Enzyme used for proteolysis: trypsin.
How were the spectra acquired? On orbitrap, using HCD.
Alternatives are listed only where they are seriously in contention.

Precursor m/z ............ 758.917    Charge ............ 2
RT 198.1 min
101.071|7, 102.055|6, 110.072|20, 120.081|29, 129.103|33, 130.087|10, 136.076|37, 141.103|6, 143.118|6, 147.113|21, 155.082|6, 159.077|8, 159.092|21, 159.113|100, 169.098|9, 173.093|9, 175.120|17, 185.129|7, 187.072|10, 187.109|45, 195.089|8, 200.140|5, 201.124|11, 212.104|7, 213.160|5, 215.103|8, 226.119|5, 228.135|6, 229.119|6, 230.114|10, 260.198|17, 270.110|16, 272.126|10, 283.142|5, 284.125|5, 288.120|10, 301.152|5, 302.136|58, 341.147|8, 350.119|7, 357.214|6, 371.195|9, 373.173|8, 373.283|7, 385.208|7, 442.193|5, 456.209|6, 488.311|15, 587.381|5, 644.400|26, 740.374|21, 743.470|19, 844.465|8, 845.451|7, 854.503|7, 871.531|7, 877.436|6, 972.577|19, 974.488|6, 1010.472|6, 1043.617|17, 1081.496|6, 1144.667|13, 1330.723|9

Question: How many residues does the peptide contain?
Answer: Residues: 15.

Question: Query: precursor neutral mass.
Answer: Evaluating 2 × (m/z − 1.00728) gives 1515.819 Da.

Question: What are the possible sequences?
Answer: SVDATATQVGVDILK
Conf.: firm, 99%
Other possibilities: none found

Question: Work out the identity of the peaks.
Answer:
* 101.071 = imm(Q)
* 129.103 = y1-H2O
* 130.087 = y1-NH3
* 147.113 = y1
* 155.082 = int. AT-H2O
* 159.077 = int. DA-CO
* 159.113 = a2
* 169.098 = b2-H2O
* 173.093 = int. AT
* 187.072 = int. DA
* 187.109 = b2
* 200.140 = int. QV-CO
* 201.124 = int. DI-CO
* 212.104 = int. TQ-H2O
* 215.103 = int. VD
* 228.135 = int. QV
* 229.119 = int. DI
* 230.114 = int. TQ
* 260.198 = y2
* 270.110 = int. DAT-H2O
* 272.126 = int. GVD
* 283.142 = int. ATQ-H2O
* 284.125 = b3-H2O
* 288.120 = int. DAT
* 301.152 = int. ATQ
* 302.136 = b3
* 371.195 = int. VGVD
* 373.173 = b4
* 373.283 = y3
* 385.208 = int. GVDI
* 456.209 = b5-H2O
* 488.311 = y4
* 587.381 = y5
* 644.400 = y6
* 743.470 = y7
* 854.503 = y8-NH3
* 871.531 = y8
* 972.577 = y9
* 1043.617 = y10
* 1144.667 = y11
* 1330.723 = y13

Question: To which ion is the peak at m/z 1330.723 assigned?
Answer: m/z 1330.723, ion y13, the last 13 residues (DATATQVGVDILK), charge 1+.

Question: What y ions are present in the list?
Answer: y1, y2, y3, y4, y5, y6, y7, y8, y9, y10, y11 and y13.

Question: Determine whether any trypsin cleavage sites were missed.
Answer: Zero.

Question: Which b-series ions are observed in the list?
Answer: b2, b3 and b4.